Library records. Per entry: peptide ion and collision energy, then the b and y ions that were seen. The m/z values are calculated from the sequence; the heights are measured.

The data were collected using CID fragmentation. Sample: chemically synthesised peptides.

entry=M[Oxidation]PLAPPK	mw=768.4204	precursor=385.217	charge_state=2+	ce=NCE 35
m/z, intensità, assegnazione
147.113, 98, y1
244.166, 122, y2
245.095, 268, b2
263.173, 49, y5 2+
311.700, 122, y6 2+
341.218, 1000, y3
358.180, 268, b3
412.255, 634, y4
429.217, 488, b4
525.340, 439, y5
526.269, 293, b5
622.392, 366, y6
623.322, 293, b6

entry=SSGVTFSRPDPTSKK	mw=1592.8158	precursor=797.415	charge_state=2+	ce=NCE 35
m/z, intensità, assegnazione
362.240, 20, y3
432.209, 40, b5
560.340, 510, y5
632.338, 20, y11 2+
681.872, 10, y12 2+
710.383, 30, y13 2+
724.362, 40, b14 2+
753.899, 20, y14 2+
772.420, 30, y7
822.410, 60, b8
928.521, 10, y8
1015.553, 20, y9
1034.490, 1000, b10
1162.621, 30, y10
1232.591, 40, b12
1263.669, 30, y11
1319.623, 30, b13
1447.718, 70, b14

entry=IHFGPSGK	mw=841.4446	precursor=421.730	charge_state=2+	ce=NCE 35
m/z, intensità, assegnazione
223.124, 60, y5 2+
251.150, 580, b2
365.188, 580, y7 2+
388.219, 20, y4
398.219, 120, b3
445.241, 160, y5
592.309, 1000, y6
696.346, 20, b7
729.368, 20, y7

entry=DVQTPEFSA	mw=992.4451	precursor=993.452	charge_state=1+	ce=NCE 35
m/z, intensità, assegnazione
324.155, 10, y3
444.209, 50, b4
550.251, 1000, y5
651.298, 280, y6
670.304, 80, b6
779.357, 240, y7
817.373, 620, b7
878.425, 20, y8
904.405, 620, b8

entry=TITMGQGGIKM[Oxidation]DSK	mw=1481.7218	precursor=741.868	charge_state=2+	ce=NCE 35
m/z, intensità, assegnazione
234.145, 148, y2
316.187, 74, b3
349.172, 37, y3
397.707, 37, y7 2+
426.218, 37, y8 2+
494.268, 74, b10 2+
496.207, 148, y4
504.249, 74, b5
518.758, 37, y10 2+
567.786, 74, b11 2+
584.278, 185, y11 2+
624.302, 222, y5
625.299, 111, b12 2+
632.307, 37, b6
634.802, 1000, y12 2+
668.815, 111, b13 2+
691.344, 111, y13 2+
794.408, 111, y7
851.429, 296, y8
859.434, 74, b9
979.488, 74, y9
1036.509, 222, y10
1134.565, 37, b11
1167.550, 74, y11
1249.592, 519, b12
1268.597, 148, y12
1336.624, 74, b13

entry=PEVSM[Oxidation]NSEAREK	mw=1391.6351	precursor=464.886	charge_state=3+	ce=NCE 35
m/z, intensità, assegnazione
227.103, 314, b2
252.150, 78, y4 2+
326.171, 118, b3
360.188, 59, y6 2+
413.203, 39, b4
417.209, 39, y7 2+
432.257, 98, y3
490.727, 39, y8 2+
503.294, 255, y4
534.243, 255, y9 2+
560.238, 59, b5
583.777, 1000, y10 2+
623.772, 98, b11 2+
632.336, 294, y5
648.298, 765, y11 2+
674.281, 59, b6
719.368, 59, y6
833.411, 20, y7

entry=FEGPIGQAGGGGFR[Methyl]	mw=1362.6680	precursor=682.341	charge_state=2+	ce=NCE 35
m/z, intensità, assegnazione
277.118, 30, b2
334.140, 30, b3
393.224, 20, y3
450.246, 40, y4
467.249, 10, y10 2+
507.267, 80, y5
515.775, 250, y11 2+
544.277, 1000, b5
564.289, 300, y6
601.298, 40, b6
608.807, 40, y13 2+
635.326, 340, y7
729.357, 50, b7
763.385, 110, y8
800.394, 80, b8
820.406, 470, y9
857.415, 20, b9
914.437, 10, b10
933.490, 30, y10
1030.543, 40, y11
1087.564, 100, y12
1175.548, 20, b13

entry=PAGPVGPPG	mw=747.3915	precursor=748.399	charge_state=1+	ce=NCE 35
m/z, intensità, assegnazione
226.119, 50, b3
270.145, 300, y3
323.171, 40, b4
327.166, 130, y4
422.240, 500, b5
479.261, 1000, b6
523.287, 350, y6
576.314, 340, b7
580.309, 700, y7
651.346, 60, y8
673.367, 130, b8

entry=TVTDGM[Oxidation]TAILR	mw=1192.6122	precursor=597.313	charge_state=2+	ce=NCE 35
m/z, intensità, assegnazione
175.119, 30, y1
201.123, 160, b2
288.203, 160, y2
302.171, 50, b3
401.287, 140, y3
417.198, 40, b4
472.324, 70, y4
497.255, 1000, y9 2+
546.790, 50, y10 2+
573.372, 90, y5
621.255, 10, b6
720.407, 30, y6
722.303, 20, b7
777.429, 190, y7
793.340, 30, b8
892.456, 170, y8
906.424, 50, b9
993.503, 810, y9
1019.508, 30, b10